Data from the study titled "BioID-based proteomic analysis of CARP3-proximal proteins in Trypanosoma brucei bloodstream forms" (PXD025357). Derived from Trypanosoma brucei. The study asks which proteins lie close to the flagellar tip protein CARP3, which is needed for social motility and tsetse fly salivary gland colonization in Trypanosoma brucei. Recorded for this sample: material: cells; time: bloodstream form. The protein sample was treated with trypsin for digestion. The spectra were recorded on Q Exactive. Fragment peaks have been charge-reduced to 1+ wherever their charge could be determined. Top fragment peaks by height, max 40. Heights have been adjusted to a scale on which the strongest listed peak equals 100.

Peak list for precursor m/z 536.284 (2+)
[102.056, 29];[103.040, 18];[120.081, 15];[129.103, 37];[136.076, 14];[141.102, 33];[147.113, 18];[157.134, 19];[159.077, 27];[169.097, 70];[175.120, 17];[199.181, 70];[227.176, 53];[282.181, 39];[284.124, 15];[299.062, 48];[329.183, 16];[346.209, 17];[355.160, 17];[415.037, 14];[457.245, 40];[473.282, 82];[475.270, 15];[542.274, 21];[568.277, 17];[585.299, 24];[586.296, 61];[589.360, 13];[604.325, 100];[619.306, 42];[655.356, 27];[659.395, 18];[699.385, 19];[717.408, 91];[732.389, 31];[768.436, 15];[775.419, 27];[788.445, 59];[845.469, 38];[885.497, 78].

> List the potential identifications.
DAPALMGLAGR 99%

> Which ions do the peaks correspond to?
- a2, 159.077
- y1, 175.120
- int PAL, 282.181
- b3, 284.124
- b4, 355.160
- y5, 473.282
- y6, 604.325
- y7, 717.408
- y8, 788.445
- y9, 885.497

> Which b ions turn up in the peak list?
b3 and b4.